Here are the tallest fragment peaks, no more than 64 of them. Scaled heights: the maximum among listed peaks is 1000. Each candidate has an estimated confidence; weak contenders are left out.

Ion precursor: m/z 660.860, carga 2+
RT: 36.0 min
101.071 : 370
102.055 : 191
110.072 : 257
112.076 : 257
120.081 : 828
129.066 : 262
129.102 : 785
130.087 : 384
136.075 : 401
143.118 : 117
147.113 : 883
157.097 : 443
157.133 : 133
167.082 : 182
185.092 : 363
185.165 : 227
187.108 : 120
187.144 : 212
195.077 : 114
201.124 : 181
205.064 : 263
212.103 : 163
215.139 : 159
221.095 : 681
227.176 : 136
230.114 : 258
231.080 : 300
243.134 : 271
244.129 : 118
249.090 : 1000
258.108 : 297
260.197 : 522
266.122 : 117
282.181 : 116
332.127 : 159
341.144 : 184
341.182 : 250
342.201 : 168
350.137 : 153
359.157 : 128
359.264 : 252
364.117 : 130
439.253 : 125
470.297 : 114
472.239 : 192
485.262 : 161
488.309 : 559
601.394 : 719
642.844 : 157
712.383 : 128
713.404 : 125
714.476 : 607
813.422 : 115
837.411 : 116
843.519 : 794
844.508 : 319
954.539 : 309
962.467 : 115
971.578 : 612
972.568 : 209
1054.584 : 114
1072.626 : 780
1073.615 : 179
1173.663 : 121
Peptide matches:
#1 M[+15.9949]TTQEIIEVIK - firm
Chemical formula: C57H101N13O20S
Calculated mass: 1319.7007 Da
Bond coverage: 10 of 10
Protein: Large ribosomal subunit protein bL12 (rplL, B0MHE4)
Residues: 1-11
Species: Anaerostipes caccae
Neutral mass: 1319.705 Da
Residues whose order the peaks leave open: none
Labelled peaks:
101.071 : 370 "immonium Q"
102.055 : 191 "immonium E"
110.072 : 257 "unassigned"
112.076 : 257 "unassigned"
120.081 : 828 "unassigned"
129.066 : 262 "unassigned"
129.102 : 785 "y1-H2O"
130.087 : 384 "y1-NH3"
136.075 : 401 "unassigned"
143.118 : 117 "unassigned"
147.113 : 883 "y1"
157.097 : 443 "unassigned"
157.133 : 133 "unassigned"
167.082 : 182 "unassigned"
185.092 : 363 "b2-CH4SO"
185.165 : 227 "unassigned"
187.108 : 120 "unassigned"
187.144 : 212 "unassigned"
195.077 : 114 "unassigned"
201.124 : 181 "unassigned"
205.064 : 263 "unassigned"
212.103 : 163 "int. TQ-H2O"
215.139 : 159 "int. EI-CO"
221.095 : 681 "a2"
227.176 : 136 "int. II"
230.114 : 258 "int. TQ"
231.080 : 300 "b2-H2O"
243.134 : 271 "int. EI"
244.129 : 118 "unassigned"
249.090 : 1000 "b2"
258.108 : 297 "int. QE"
260.197 : 522 "y2"
266.122 : 117 "unassigned"
282.181 : 116 "unassigned"
332.127 : 159 "b3-H2O"
341.144 : 184 "int. TQE-H2O"
341.182 : 250 "unassigned"
342.201 : 168 "int. IEV"
350.137 : 153 "b3"
359.157 : 128 "int. TQE"
359.264 : 252 "y3"
364.117 : 130 "unassigned"
439.253 : 125 "unassigned"
470.297 : 114 "y4-H2O"
472.239 : 192 "int. TQEI"
485.262 : 161 "int. EIIE"
488.309 : 559 "y4"
601.394 : 719 "y5"
642.844 : 157 "unassigned"
712.383 : 128 "unassigned"
713.404 : 125 "unassigned"
714.476 : 607 "y6"
813.422 : 115 "unassigned"
837.411 : 116 "unassigned"
843.519 : 794 "y7"
844.508 : 319 "unassigned"
954.539 : 309 "unassigned"
962.467 : 115 "unassigned"
971.578 : 612 "y8"
972.568 : 209 "unassigned"
1054.584 : 114 "unassigned"
1072.626 : 780 "y9"
1073.615 : 179 "unassigned"
1173.663 : 121 "y10"

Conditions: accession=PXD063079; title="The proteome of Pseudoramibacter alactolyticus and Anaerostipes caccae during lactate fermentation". The study's record names Anaerostipes caccae and Pseudoramibacter alactolyticus. Conditions of this sample: material: cells; time: mid-exponential phase. Protease for the digest: trypsin. The instrument in this experiment was Q Exactive; ions were fragmented by HCD.